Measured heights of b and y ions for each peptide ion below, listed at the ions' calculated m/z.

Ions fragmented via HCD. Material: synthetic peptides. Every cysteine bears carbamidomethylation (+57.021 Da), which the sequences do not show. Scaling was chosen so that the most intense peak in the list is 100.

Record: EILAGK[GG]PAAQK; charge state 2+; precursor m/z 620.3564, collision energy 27
147.113 : 7 <y1>
243.134 : 57 <b2>
275.171 : 5 <y2>
346.208 : 7 <y3>
356.218 : 27 <b3>
378.722 : 3 <y6²⁺>
407.233 : 14 <y7²⁺>
417.246 : 2 <y4>
427.255 : 7 <b4>
442.751 : 25 <y8²⁺>
484.277 : 15 <b5>
499.293 : 63 <y9²⁺>
514.298 : 97 <y5>
555.835 : 4 <y10²⁺>
726.414 : 10 <b6>
756.436 : 14 <y6>
813.458 : 100 <y7>
884.495 : 99 <y8>
894.504 : 2 <b8>
965.541 : 3 <b9>
997.579 : 57 <y9>
1093.600 : 2 <b10>

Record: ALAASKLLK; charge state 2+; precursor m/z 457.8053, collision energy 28
147.113 : 15 <y1>
185.128 : 42 <b2>
256.166 : 11 <b3>
260.197 : 4 <y2>
327.203 : 5 <b4>
330.226 : 2 <y6²⁺>
365.745 : 30 <y7²⁺>
373.281 : 3 <y3>
422.287 : 19 <y8²⁺>
501.376 : 2 <y4>
588.408 : 13 <y5>
655.414 : 4 <b7>
659.445 : 29 <y6>
730.482 : 100 <y7>
768.498 : 4 <b8>
843.566 : 3 <y8>

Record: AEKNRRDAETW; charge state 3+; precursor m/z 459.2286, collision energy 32
201.087 : 7 <b2>
205.097 : 28 <y1>
306.145 : 7 <y2>
378.217 : 2 <b6²⁺>
435.731 : 46 <b7²⁺>
471.249 : 11 <b8²⁺>
524.252 : 2 <y8²⁺>
535.771 : 100 <b9²⁺>
586.294 : 35 <b10²⁺>
588.299 : 16 <y9²⁺>
652.821 : 13 <y10²⁺>

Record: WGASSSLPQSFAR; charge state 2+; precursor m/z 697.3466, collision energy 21
175.119 : 3 <y1>
244.108 : 11 <b2>
246.156 : 4 <y2>
315.145 : 15 <b3>
393.224 : 2 <y3>
402.177 : 7 <b4>
480.257 : 3 <y4>
489.209 : 4 <b5>
575.796 : 4 <y11²⁺>
576.241 : 2 <b6>
604.307 : 1 <y12²⁺>
608.315 : 2 <y5>
689.325 : 30 <b7>
705.368 : 100 <y6>
818.452 : 14 <y7>
905.484 : 20 <y8>
914.437 : 2 <b9>
992.516 : 16 <y9>
1079.548 : 21 <y10>
1148.537 : 2 <b11>
1150.585 : 7 <y11>
1207.607 : 7 <y12>

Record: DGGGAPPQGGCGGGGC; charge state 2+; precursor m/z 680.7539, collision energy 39
173.056 : 12 <b2>
179.048 : 100 <y1>
230.077 : 31 <b3>
236.070 : 46 <y2>
287.099 : 65 <b4>
293.091 : 16 <y3>
350.113 : 13 <y4>
358.136 : 16 <b5>
407.134 : 17 <y5>
455.188 : 4 <b6>
552.241 : 2 <b7>
567.165 : 11 <y6>
624.186 : 5 <y7>
680.300 : 3 <b8>
681.208 : 11 <y8>
809.266 : 3 <y9>
906.319 : 29 <y10>
1003.372 : 68 <y11>

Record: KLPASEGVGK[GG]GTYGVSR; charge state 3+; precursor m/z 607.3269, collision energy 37
175.119 : 17 <y1>
242.186 : 12 <b2>
262.151 : 12 <y2>
361.219 : 8 <y3>
418.241 : 37 <y4>
491.259 : 5 <y8²⁺>
581.304 : 33 <y5>
626.351 : 6 <b6>
682.352 : 28 <y6>
683.372 : 11 <b7>
705.852 : 5 <y13²⁺>
739.373 : 100 <y7>
741.371 : 5 <y14²⁺>
782.441 : 5 <b8>
789.897 : 14 <y15²⁺>
981.511 : 17 <y8>
1038.533 : 47 <y9>
1137.601 : 6 <y10>
1194.623 : 17 <y11>
1323.665 : 8 <y12>
1410.697 : 8 <y13>
1481.734 : 5 <y14>

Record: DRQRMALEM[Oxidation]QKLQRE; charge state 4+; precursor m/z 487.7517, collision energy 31
148.060 : 21 <y1>
273.156 : 8 <y4²⁺>
278.651 : 8 <b4²⁺>
304.162 : 4 <y2>
337.203 : 8 <y5²⁺>
432.220 : 50 <y3>
436.232 : 17 <b7²⁺>
474.750 : 8 <y7²⁺>
500.753 : 67 <b8²⁺>
506.262 : 8 <b12³⁺>
539.271 : 8 <y8²⁺>
545.304 : 100 <y4>
574.271 : 33 <b9²⁺>
595.814 : 4 <y9²⁺>
631.332 : 4 <y10²⁺>
638.300 : 21 <b10²⁺>
673.399 : 17 <y5>
702.348 : 8 <b11²⁺>

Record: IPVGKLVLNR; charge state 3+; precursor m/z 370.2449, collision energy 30
175.119 : 19 <y1>
211.144 : 7 <b2>
248.168 : 4 <b5²⁺>
251.161 : 2 <y4²⁺>
289.162 : 23 <y2>
371.750 : 14 <y6²⁺>
400.261 : 50 <y7²⁺>
402.246 : 90 <y3>
449.795 : 56 <y8²⁺>
495.329 : 9 <b5>
498.322 : 57 <y9²⁺>
501.314 : 84 <y4>
614.398 : 91 <y5>
742.493 : 12 <y6>
799.515 : 100 <y7>
898.583 : 22 <y8>

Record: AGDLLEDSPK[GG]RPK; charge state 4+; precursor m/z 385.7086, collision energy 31
129.066 : 14 <b2>
147.113 : 31 <y1>
244.093 : 100 <b3>
244.166 : 15 <y2>
357.177 : 26 <b4>
370.232 : 94 <y5²⁺>
400.267 : 15 <y3>
413.748 : 56 <y6²⁺>
470.261 : 13 <b5>
471.262 : 38 <y7²⁺>
535.783 : 40 <y8²⁺>
592.325 : 12 <y9²⁺>
642.405 : 12 <y4>
648.867 : 3 <y10²⁺>
739.457 : 27 <y5>
826.489 : 9 <y6>
941.516 : 5 <y7>

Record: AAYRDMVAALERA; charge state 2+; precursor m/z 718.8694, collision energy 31
246.156 : 14 <y2>
462.246 : 5 <b4>
488.283 : 3 <y4>
559.320 : 4 <y5>
577.273 : 6 <b5>
630.357 : 9 <y6>
647.832 : 5 <y11²⁺>
674.346 : 19 <b12²⁺>
683.351 : 100 <y12²⁺>
729.425 : 7 <y7>
807.382 : 5 <b7>
860.466 : 12 <y8>
878.419 : 9 <b8>
949.456 : 15 <b9>
975.493 : 12 <y9>
1062.540 : 4 <b10>
1191.583 : 12 <b11>

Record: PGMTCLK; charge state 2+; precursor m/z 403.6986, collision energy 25
147.113 : 13 <y1>
155.081 : 16 <b2>
260.197 : 4 <y2>
286.122 : 4 <b3>
387.170 : 3 <b4>
420.228 : 5 <y3>
521.275 : 16 <y4>
547.200 : 5 <b5>
652.316 : 24 <y5>
660.284 : 2 <b6>
709.337 : 100 <y6>

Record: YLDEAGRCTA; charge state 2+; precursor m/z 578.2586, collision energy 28
191.103 : 3 <y2>
277.155 : 27 <b2>
392.182 : 13 <b3>
483.211 : 2 <b8²⁺>
496.727 : 3 <y9²⁺>
507.234 : 3 <y4>
521.224 : 4 <b4>
533.735 : 2 <b9²⁺>
564.256 : 24 <y5>
592.261 : 1 <b5>
635.293 : 26 <y6>
764.336 : 20 <y7>
805.384 : 3 <b7>
879.362 : 100 <y8>
965.415 : 3 <b8>
992.447 : 12 <y9>

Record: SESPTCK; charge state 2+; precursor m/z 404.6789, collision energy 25
147.113 : 7 <y1>
217.082 : 62 <b2>
253.126 : 7 <y4²⁺>
296.642 : 12 <y5²⁺>
304.114 : 9 <b3>
307.143 : 12 <y2>
408.191 : 8 <y3>
505.244 : 36 <y4>
592.276 : 100 <y5>
721.319 : 2 <y6>

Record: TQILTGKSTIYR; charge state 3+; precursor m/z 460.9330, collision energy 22
230.114 : 34 <b2>
338.182 : 1 <y2>
343.198 : 6 <b3>
412.735 : 3 <y7²⁺>
451.266 : 3 <y3>
463.259 : 17 <y8²⁺>
519.801 : 36 <y9²⁺>
552.314 : 3 <y4>
576.343 : 100 <y10²⁺>
639.346 : 6 <y5>
640.372 : 8 <y11²⁺>
824.462 : 2 <y7>
925.510 : 3 <y8>